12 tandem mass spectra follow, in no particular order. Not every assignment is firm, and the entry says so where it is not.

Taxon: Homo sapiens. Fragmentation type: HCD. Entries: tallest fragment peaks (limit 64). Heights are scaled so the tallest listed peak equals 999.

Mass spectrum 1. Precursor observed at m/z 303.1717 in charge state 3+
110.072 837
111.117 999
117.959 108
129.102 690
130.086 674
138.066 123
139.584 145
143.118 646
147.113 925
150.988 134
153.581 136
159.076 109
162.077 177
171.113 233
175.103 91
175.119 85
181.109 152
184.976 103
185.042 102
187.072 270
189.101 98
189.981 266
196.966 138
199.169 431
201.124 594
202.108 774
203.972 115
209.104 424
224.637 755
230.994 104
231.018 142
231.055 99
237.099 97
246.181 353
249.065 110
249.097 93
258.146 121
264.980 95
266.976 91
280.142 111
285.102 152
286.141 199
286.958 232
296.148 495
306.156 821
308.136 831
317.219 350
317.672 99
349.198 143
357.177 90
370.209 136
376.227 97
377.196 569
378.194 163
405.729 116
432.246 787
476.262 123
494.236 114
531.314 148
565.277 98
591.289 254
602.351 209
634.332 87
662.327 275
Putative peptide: PAHAVDAVK 99%
Modified residues: none
Residues whose order the peaks leave open: none
Interpreted peaks: 110.072 -> imm. H; 129.102 -> y1-H2O; 130.086 -> y1-NH3; 147.113 -> y1; 153.581 -> b3²⁺; 189.101 -> b4²⁺; 246.181 -> y2; 280.142 -> int(AHA); 286.141 -> int(AVD); 296.148 -> b6²⁺; 306.156 -> b3; 317.219 -> y3; 349.198 -> a4; 357.177 -> int(AVDA); 370.209 -> y7²⁺; 377.196 -> b4; 405.729 -> y8²⁺; 432.246 -> y4; 476.262 -> b5; 531.314 -> y5; 591.289 -> b6; 602.351 -> y6; 634.332 -> a7; 662.327 -> b7

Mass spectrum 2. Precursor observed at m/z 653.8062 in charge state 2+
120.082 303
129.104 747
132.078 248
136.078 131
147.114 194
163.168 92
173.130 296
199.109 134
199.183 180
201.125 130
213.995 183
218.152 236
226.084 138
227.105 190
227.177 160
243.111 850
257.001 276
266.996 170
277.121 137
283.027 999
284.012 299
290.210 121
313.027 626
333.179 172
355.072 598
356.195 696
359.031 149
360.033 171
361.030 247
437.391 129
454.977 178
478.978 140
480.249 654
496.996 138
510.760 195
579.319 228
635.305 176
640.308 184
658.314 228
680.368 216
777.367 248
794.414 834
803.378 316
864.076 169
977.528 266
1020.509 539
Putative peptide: [+42.0106]-MNPQNTVFDAK 90%
Modified residues: acetylation on the N-terminus
Residues whose order the peaks leave open: M1-Q4
Interpreted peaks: 120.082 -> imm. F; 129.104 -> y1-H2O; 147.114 -> y1; 201.125 -> y2-NH3; 218.152 -> y2; 333.179 -> y3; 480.249 -> y4; 579.319 -> y5; 680.368 -> y6; 794.414 -> y7

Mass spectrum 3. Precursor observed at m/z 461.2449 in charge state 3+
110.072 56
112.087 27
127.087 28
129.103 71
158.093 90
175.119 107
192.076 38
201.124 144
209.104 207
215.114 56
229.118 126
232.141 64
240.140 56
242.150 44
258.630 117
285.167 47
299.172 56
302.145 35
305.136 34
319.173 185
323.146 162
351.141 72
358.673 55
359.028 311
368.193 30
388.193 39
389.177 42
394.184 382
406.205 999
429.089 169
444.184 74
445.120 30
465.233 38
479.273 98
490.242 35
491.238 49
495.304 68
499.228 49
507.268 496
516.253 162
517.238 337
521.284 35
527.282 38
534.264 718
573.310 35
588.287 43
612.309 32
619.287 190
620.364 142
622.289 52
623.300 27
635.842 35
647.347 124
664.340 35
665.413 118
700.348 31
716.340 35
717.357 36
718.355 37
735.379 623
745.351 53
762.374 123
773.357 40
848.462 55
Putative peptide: AHNALLDIQSSGR 99%
Modified residues: none
Residues whose order the peaks leave open: A1-H2
Interpreted peaks: 110.072 -> imm. H; 112.087 -> imm. R-NH3; 158.093 -> y1-NH3; 175.119 -> y1; 201.124 -> int(LD-CO); 209.104 -> b2; 215.114 -> y2-NH3; 229.118 -> int(LD); 232.141 -> y2; 242.150 -> int(IQ); 258.630 -> y5-H2O²⁺; 299.172 -> int(NAL); 302.145 -> y3-NH3; 305.136 -> b3-H2O; 319.173 -> y3; 323.146 -> b3; 368.193 -> b7²⁺; 388.193 -> y4-H2O; 389.177 -> y4-NH3; 394.184 -> b4; 406.205 -> y4; 479.273 -> a5; 490.242 -> b5-NH3; 507.268 -> b5; 516.253 -> y5-H2O; 517.238 -> y5-NH3; 521.284 -> y10-H2O²⁺; 534.264 -> y5; 647.347 -> y6; 718.355 -> b7-NH3; 735.379 -> b7; 745.351 -> y7-NH3; 762.374 -> y7; 848.462 -> b8

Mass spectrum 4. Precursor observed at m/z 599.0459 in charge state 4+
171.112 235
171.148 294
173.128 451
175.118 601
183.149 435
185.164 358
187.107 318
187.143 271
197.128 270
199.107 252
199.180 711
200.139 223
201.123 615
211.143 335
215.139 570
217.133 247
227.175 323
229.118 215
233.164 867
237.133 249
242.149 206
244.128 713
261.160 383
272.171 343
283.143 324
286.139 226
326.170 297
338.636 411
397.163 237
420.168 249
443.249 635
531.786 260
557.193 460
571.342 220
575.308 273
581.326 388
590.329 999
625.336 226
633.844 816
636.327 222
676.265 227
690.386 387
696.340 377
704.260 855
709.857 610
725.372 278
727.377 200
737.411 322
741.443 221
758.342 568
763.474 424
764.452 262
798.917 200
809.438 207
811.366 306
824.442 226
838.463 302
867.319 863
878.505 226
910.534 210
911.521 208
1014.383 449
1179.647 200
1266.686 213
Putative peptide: VHC[+57.0215]C[+57.0215]FYFISPFGHGLKPLDV 99%
Modified residues: carbamidomethylation on C3 and carbamidomethylation on C4
Residues whose order the peaks leave open: V1-H2, P10-G12, G14-L15, P17-V20
Interpreted peaks: 237.133 -> b2; 326.170 -> int(PLD); 397.163 -> b3; 443.249 -> y4; 557.193 -> b4; 571.342 -> y5; 581.326 -> y11-H2O²⁺; 590.329 -> y11²⁺; 625.336 -> y12-NH3²⁺; 633.844 -> y12²⁺; 676.265 -> a5; 690.386 -> y13²⁺; 704.260 -> b5; 741.443 -> y7; 867.319 -> b6; 878.505 -> y8; 1014.383 -> b7; 1179.647 -> y11; 1266.686 -> y12

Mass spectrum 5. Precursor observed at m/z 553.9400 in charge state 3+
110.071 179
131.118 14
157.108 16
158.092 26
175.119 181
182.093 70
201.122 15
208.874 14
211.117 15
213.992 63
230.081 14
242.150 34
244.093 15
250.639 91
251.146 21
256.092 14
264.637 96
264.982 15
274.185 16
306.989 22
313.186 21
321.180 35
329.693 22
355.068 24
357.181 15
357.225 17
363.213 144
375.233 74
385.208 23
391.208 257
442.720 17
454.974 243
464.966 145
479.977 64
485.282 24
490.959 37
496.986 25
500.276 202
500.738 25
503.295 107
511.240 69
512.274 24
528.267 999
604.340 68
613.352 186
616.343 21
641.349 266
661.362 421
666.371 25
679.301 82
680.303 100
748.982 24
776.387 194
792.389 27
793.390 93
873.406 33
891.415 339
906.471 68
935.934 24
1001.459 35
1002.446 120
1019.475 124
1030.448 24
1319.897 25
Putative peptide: RAYHLQDDGTQTVR 90%
Modified residues: none
Residues whose order the peaks leave open: R1-Y3
Interpreted peaks: 110.071 -> imm. H; 157.108 -> y1-H2O; 158.092 -> y1-NH3; 175.119 -> y1; 201.122 -> int(TV); 211.117 -> b2-NH3; 242.150 -> int(LQ); 244.093 -> int(QD); 264.637 -> b4²⁺; 274.185 -> y2; 321.180 -> b5²⁺; 357.225 -> y3-H2O; 363.213 -> a3; 375.233 -> y3; 385.208 -> b6²⁺; 391.208 -> b3; 442.720 -> b7²⁺; 485.282 -> y4-H2O; 500.276 -> a4; 503.295 -> y4; 511.240 -> b4-NH3; 528.267 -> b4; 604.340 -> y5; 613.352 -> a5; 641.349 -> b5; 661.362 -> y6; 776.387 -> y7; 873.406 -> y8-H2O; 891.415 -> y8; 1001.459 -> y9-H2O; 1002.446 -> y9-NH3; 1019.475 -> y9

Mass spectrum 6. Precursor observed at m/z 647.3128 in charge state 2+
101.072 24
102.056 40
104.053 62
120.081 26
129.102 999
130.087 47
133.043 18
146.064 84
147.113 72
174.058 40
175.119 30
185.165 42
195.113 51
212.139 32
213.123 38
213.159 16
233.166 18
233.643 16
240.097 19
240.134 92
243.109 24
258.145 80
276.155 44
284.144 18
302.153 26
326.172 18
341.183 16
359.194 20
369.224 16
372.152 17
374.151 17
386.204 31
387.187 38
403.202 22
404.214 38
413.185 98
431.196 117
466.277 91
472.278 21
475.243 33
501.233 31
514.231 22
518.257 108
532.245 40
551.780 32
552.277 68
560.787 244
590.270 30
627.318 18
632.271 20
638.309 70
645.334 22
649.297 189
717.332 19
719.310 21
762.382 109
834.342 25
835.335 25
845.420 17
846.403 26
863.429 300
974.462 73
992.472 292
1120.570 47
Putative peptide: [+42.0106]-MKETIMNQEK 99%
Modified residues: acetylation on the N-terminus
Residues whose order the peaks leave open: none
Interpreted peaks: 101.072 -> imm. Q; 102.056 -> imm. E; 104.053 -> imm. M; 129.102 -> y1-H2O; 130.087 -> y1-NH3; 146.064 -> a1; 147.113 -> y1; 174.058 -> b1; 243.109 -> int(NQ); 258.145 -> y2-H2O; 276.155 -> y2; 284.144 -> b2-H2O; 302.153 -> b2; 341.183 -> int(KET-H2O); 359.194 -> int(KET); 372.152 -> int(NQE); 374.151 -> int(MNQ); 386.204 -> y3-H2O; 387.187 -> y3-NH3; 403.202 -> a3; 404.214 -> y3; 413.185 -> b3-H2O; 431.196 -> b3; 472.278 -> int(KETI); 501.233 -> y4-NH3; 514.231 -> b4-H2O; 518.257 -> y4; 532.245 -> b4; 551.780 -> y9-H2O²⁺; 552.277 -> y9-NH3²⁺; 560.787 -> y9²⁺; 627.318 -> b5-H2O; 632.271 -> y5-NH3; 638.309 -> p-H2O²⁺; 645.334 -> b5; 649.297 -> y5; 762.382 -> y6; 845.420 -> y7-H2O; 846.403 -> y7-NH3; 863.429 -> y7; 974.462 -> y8-H2O; 992.472 -> y8; 1120.570 -> y9

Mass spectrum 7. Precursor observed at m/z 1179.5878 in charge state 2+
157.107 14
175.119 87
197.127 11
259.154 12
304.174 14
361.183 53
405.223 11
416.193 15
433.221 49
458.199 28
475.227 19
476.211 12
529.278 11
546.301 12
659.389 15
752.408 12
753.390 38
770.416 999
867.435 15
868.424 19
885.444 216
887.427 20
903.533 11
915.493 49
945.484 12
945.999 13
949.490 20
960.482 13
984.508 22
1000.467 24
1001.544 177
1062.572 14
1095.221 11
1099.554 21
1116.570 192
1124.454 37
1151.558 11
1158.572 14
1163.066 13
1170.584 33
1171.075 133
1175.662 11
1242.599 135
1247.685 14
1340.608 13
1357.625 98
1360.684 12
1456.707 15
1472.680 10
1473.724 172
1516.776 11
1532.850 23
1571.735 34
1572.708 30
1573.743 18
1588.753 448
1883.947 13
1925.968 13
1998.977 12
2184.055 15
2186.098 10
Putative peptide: RFELINIDDLEDDPVVNGER 99%
Modified residues: none
Residues whose order the peaks leave open: R1-F2, N6-D8, L10-E11, P14-V16, G18-E19
Interpreted peaks: 157.107 -> y1-H2O; 175.119 -> y1; 197.127 -> int(PV); 304.174 -> b2; 361.183 -> y3; 405.223 -> a3; 416.193 -> b3-NH3; 433.221 -> b3; 458.199 -> y4-NH3; 475.227 -> y4; 529.278 -> b4-NH3; 546.301 -> b4; 659.389 -> b5; 752.408 -> y7-H2O; 753.390 -> y7-NH3; 770.416 -> y7; 867.435 -> y8-H2O; 868.424 -> y8-NH3; 885.444 -> y8; 984.508 -> b8-NH3; 1000.467 -> y9; 1001.544 -> b8; 1099.554 -> b9-NH3; 1116.570 -> b9; 1170.584 -> p-H2O²⁺; 1171.075 -> p-NH3²⁺; 1242.599 -> y11; 1340.608 -> y12-NH3; 1357.625 -> y12; 1456.707 -> b12-NH3; 1473.724 -> b12; 1571.735 -> b13-NH3; 1588.753 -> b13; 1883.947 -> b16; 2184.055 -> b19

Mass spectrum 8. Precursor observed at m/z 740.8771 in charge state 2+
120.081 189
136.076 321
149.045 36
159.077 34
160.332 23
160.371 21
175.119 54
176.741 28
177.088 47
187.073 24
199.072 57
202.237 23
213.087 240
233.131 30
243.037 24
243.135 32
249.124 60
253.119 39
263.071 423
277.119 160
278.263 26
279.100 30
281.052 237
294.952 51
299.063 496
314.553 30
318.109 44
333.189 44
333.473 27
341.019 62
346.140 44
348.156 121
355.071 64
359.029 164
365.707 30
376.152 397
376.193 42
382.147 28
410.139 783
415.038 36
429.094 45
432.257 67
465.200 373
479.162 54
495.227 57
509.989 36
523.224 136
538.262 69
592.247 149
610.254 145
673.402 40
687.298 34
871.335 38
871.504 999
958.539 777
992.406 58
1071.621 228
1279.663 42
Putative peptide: M[+15.9949]DFLSPTLQVASR 99%
Modified residues: oxidation on M1
Residues whose order the peaks leave open: M1-D2, P6-T7, L8-Q9, A11-S12
Interpreted peaks: 120.081 -> imm. F; 159.077 -> int(AS); 175.119 -> y1; 199.072 -> b2-CH4SO; 263.071 -> b2; 333.189 -> y3; 346.140 -> b3-CH4SO; 382.147 -> a3; 410.139 -> b3; 432.257 -> y4; 495.227 -> a4; 523.224 -> b4; 592.247 -> b5-H2O; 610.254 -> b5; 673.402 -> y6; 871.504 -> y8; 958.539 -> y9; 1071.621 -> y10

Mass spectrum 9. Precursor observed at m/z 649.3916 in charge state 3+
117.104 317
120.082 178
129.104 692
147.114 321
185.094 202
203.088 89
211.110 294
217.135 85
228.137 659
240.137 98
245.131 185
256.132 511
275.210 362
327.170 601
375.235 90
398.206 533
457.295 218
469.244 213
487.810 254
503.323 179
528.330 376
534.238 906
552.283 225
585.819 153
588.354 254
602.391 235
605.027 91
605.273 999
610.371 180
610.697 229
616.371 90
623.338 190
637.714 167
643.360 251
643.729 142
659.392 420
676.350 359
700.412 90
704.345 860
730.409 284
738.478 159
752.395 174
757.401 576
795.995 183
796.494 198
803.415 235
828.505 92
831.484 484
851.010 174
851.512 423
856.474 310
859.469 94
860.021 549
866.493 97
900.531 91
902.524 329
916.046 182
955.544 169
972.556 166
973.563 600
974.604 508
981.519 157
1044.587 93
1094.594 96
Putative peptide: VQQDIKFLPFKVVEKK 99%
Modified residues: none
Residues whose order the peaks leave open: I5-F7, P9-K11, V13-E14
Interpreted peaks: 120.082 -> imm. F; 129.104 -> y1-H2O; 147.114 -> y1; 211.110 -> b2-NH3; 228.137 -> b2; 275.210 -> y2; 487.810 -> y8²⁺; 503.323 -> y4; 602.391 -> y5; 616.371 -> y15³⁺; 700.412 -> int(PFKVVE); 738.478 -> y12²⁺; 795.995 -> y13²⁺; 796.494 -> y13²⁺ isotope; 831.484 -> a7; 851.010 -> y14-H2O²⁺; 851.512 -> y14-NH3²⁺; 859.469 -> b7; 860.021 -> y14²⁺; 900.531 -> b15²⁺; 955.544 -> b8-NH3; 972.556 -> b8; 974.604 -> y8

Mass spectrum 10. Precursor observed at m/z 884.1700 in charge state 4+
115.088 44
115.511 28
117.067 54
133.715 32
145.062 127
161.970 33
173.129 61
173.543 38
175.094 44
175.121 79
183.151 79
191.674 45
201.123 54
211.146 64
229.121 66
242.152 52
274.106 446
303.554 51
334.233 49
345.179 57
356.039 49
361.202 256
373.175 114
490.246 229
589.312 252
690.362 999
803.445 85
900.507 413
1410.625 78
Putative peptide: MLETVPRSGEVYTC[+57.0215]QVEHPSVM[+15.9949]SPLTVEWR 45%; else M[+15.9949]LETVPRSGEVYTC[+57.0215]QVEHPSVMSPLTVEWR 15%
Positional isomers that this scan does not fully resolve.
Interpreted peaks, assuming the first: 117.067 -> int(SG-CO); 145.062 -> int(SG); 173.129 -> int(TV-CO); 175.121 -> y1; 183.151 -> int(PL-CO); 201.123 -> int(TV); 211.146 -> int(PL); 229.121 -> int(EV); 274.106 -> int(SGE); 361.202 -> y2; 373.175 -> int(SGEV); 490.246 -> y3; 589.312 -> y4; 690.362 -> y5; 803.445 -> y6; 900.507 -> y7

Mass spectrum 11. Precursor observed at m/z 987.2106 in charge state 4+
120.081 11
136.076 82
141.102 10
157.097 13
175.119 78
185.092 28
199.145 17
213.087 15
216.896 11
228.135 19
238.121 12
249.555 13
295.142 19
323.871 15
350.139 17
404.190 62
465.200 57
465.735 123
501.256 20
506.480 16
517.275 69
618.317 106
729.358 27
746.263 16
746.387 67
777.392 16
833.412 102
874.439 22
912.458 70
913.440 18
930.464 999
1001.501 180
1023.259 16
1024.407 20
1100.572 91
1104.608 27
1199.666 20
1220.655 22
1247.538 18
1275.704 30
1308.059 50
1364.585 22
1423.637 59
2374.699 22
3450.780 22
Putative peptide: AYGNC[+57.0215]VTVC[+57.0215]NMEN[+0.9840]LDPLGIHTGESIVVAPSQTLNDR 30%; else AYGNC[+57.0215]VTVC[+57.0215]N[+0.9840]MENLDPLGIHTGESIVVAPSQTLNDR 30%; else AYGN[+0.9840]C[+57.0215]VTVC[+57.0215]NMENLDPLGIHTGESIVVAPSQTLNDR 25%
Positional isomers that this scan does not fully resolve.
Interpreted peaks, assuming the first: 136.076 -> imm. Y; 157.097 -> int(PS-CO); 175.119 -> y1; 185.092 -> int(PS); 199.145 -> int(VV); 213.087 -> int(DP); 228.135 -> int(LN); 404.190 -> y3; 465.735 -> y8²⁺; 501.256 -> y9²⁺; 517.275 -> y4; 618.317 -> y5; 729.358 -> y6-NH3; 746.387 -> y6; 833.412 -> y7; 912.458 -> y17²⁺; 913.440 -> y8-NH3; 930.464 -> y8; 1001.501 -> y9; 1100.572 -> y10; 1423.637 -> b26²⁺

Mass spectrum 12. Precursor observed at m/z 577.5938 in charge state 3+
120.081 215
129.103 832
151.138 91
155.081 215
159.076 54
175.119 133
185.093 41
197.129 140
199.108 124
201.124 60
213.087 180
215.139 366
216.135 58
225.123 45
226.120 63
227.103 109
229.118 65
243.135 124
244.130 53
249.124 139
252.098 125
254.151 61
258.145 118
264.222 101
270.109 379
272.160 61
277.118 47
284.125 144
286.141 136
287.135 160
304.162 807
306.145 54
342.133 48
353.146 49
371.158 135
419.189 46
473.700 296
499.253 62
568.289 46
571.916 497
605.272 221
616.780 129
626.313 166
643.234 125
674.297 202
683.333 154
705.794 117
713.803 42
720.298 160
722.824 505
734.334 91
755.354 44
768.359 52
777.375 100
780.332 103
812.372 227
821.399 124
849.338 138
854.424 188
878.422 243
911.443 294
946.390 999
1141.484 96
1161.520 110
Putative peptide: [+43.0058]-KDPDASKPEDWDER 99%
Modified residues: carbamylation on the N-terminus
Residues whose order the peaks leave open: S6-K7
Interpreted peaks: 159.076 -> int(AS); 175.119 -> y1; 185.093 -> int(DP-CO); 199.108 -> int(PE-CO); 213.087 -> int(DP); 216.135 -> int(SK); 227.103 -> int(PE); 270.109 -> b2-NH3; 277.118 -> b5-NH3²⁺; 284.125 -> int(PDA); 287.135 -> b2; 304.162 -> y2; 371.158 -> int(PDAS); 419.189 -> y3; 473.700 -> y7²⁺; 499.253 -> int(PDASK); 571.916 -> p-NH3³⁺; 605.272 -> y4; 616.780 -> y10²⁺; 643.234 -> int(PEDWD); 674.297 -> y11²⁺; 705.794 -> b12-NH3²⁺; 720.298 -> y5; 722.824 -> y12²⁺; 768.359 -> b7-NH3; 780.332 -> y13²⁺; 849.338 -> y6; 946.390 -> y7; 1161.520 -> y9